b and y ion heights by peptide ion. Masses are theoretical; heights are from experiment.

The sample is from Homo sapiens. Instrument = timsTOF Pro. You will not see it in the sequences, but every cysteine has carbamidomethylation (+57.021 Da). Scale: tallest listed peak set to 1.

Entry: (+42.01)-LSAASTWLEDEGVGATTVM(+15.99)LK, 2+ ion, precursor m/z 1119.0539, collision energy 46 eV
    385.208|0.639 [b4]
    407.232|0.787 [y3]
    506.301|0.639 [y4]
    573.288|0.918 [b6]
    607.348|0.721 [y5]
    759.367|0.853 [b7]
    779.433|0.787 [y7]
    836.455|0.492 [y8]
    872.451|0.229 [b8]
    992.544|0.164 [y10]
    1001.494|0.524 [b9]
    1121.587|1.000 [y11]
    1236.614|0.721 [y12]
    1365.657|0.164 [y13]
    1478.741|0.738 [y14]

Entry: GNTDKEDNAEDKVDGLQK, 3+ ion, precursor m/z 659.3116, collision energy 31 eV
    275.171|0.333 [y2]
    445.277|0.280 [y4]
    451.751|0.333 [y8²⁺]
    551.791|1.000 [y10²⁺]
    560.304|0.417 [y5]
    608.812|0.788 [y11²⁺]
    659.281|0.492 [b12²⁺]
    659.372|0.508 [y6]
    666.326|0.553 [y12²⁺]
    730.847|0.288 [y13²⁺]
    794.840|0.417 [b15²⁺]
    902.494|0.409 [y8]
    902.932|0.076 [y16²⁺]

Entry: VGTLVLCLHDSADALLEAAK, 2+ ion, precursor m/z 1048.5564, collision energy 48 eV
    218.150|0.558 [y2]
    258.145|0.790 [b3]
    289.187|1.000 [y3]
    371.229|0.863 [b4]
    418.230|0.748 [y4]
    470.297|0.600 [b5]
    531.314|0.663 [y5]
    583.381|0.358 [b6]
    644.398|0.558 [y6]
    715.435|0.600 [y7]
    743.412|0.674 [b7]
    830.462|0.105 [y8]
    856.496|0.211 [b8]
    901.499|0.253 [y9]
    988.531|0.242 [y10]
    993.555|0.389 [b9]
    1103.558|0.463 [y11]
    1108.582|0.221 [b10]
    1240.617|0.105 [y12]
    1353.701|0.421 [y13]
    1452.715|0.126 [b14]
    1565.799|0.705 [b15]
    1626.816|0.463 [y15]

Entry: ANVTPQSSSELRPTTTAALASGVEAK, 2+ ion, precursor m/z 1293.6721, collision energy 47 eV
    483.256|0.592 [b5]
    503.282|0.224 [y5]
    590.314|0.979 [y6]
    661.352|0.551 [y7]
    774.436|1.000 [y8]
    785.379|0.796 [b8]
    845.473|0.653 [y9]
    1001.453|0.265 [b10]

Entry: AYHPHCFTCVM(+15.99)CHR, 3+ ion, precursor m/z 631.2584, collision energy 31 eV
    312.178|0.630 [y2]
    372.167|0.639 [b3]
    383.658|0.471 [b6²⁺]
    457.192|0.622 [b7²⁺]
    472.209|0.681 [y3]
    606.278|0.445 [b5]
    619.244|0.319 [y4]
    712.278|1.000 [y10²⁺]
    718.312|0.782 [y5]
    760.804|0.471 [y11²⁺]
    766.309|0.471 [b6]
    913.377|0.168 [b7]
    1014.425|0.185 [b8]

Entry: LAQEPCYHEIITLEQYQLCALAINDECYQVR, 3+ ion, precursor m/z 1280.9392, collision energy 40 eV
    402.246|0.442 [y3]
    442.230|0.442 [b4]
    565.309|0.597 [y4]
    725.340|0.318 [y5]
    726.351|0.202 [y12²⁺]
    728.350|0.674 [b12²⁺]
    806.366|0.178 [y13²⁺]
    854.383|0.488 [y6]
    862.908|0.217 [y14²⁺]
    969.409|0.310 [y7]
    994.975|0.171 [b16²⁺]
    1059.004|0.582 [b17²⁺]
    1072.499|0.473 [y17²⁺]
    1083.452|0.752 [y8]
    1115.546|0.550 [b18²⁺]
    1137.020|0.566 [y18²⁺]
    1195.561|0.310 [b19²⁺]
    1196.536|0.256 [y9]
    1231.080|0.295 [b20²⁺]
    1241.562|0.217 [b10]
    1244.086|0.504 [y20²⁺]
    1267.574|0.333 [y10]
    1287.622|0.341 [b21²⁺]
    1300.628|0.295 [y21²⁺]
    1323.141|0.380 [b22²⁺]
    1354.646|0.178 [b11]
    1379.683|1.000 [b23²⁺]
    1380.658|0.419 [y11]
    1451.695|0.078 [y12]

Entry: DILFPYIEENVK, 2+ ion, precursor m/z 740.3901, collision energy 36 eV
    229.118|0.778 [b2]
    342.202|1.000 [b3]
    618.309|0.389 [y5]
    731.393|0.120 [y6]
    894.457|0.361 [y7]
    991.509|0.426 [y8]
    991.513|0.259 [b8]
    1138.578|0.435 [y9]
    1251.662|0.093 [y10]

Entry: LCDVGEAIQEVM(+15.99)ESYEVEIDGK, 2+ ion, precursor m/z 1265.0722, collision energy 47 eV
    204.134|1.000 [y2]
    319.161|0.609 [y3]
    389.149|0.422 [b3]
    432.245|0.359 [y4]
    488.217|0.742 [b4]
    545.239|0.672 [b5]
    561.288|0.531 [y5]
    660.356|0.562 [y6]
    674.281|0.430 [b6]
    745.319|0.312 [b7]
    789.399|0.242 [y7]
    858.403|0.695 [b8]
    952.462|0.406 [y8]
    986.461|0.719 [b9]
    1115.504|0.078 [b10]
    1214.572|0.078 [b11]
    1315.572|0.195 [y11]
    1361.608|0.453 [b12]
    1543.683|0.172 [y13]

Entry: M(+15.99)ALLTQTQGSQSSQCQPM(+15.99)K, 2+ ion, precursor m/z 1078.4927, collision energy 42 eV
    219.080|1.000 [b2]
    332.164|0.510 [b3]
    391.201|0.320 [y3]
    445.248|0.640 [b4]
    546.296|0.380 [b5]
    674.354|0.540 [b6]
    679.290|0.530 [y5]
    775.402|0.680 [b7]
    903.460|0.360 [b8]
    960.482|0.520 [b9]
    981.413|0.370 [y8]
    1047.514|0.560 [b10]
    1253.525|0.580 [y11]
    1349.637|0.560 [b13]
    1381.583|0.280 [y12]
    1482.631|0.390 [y13]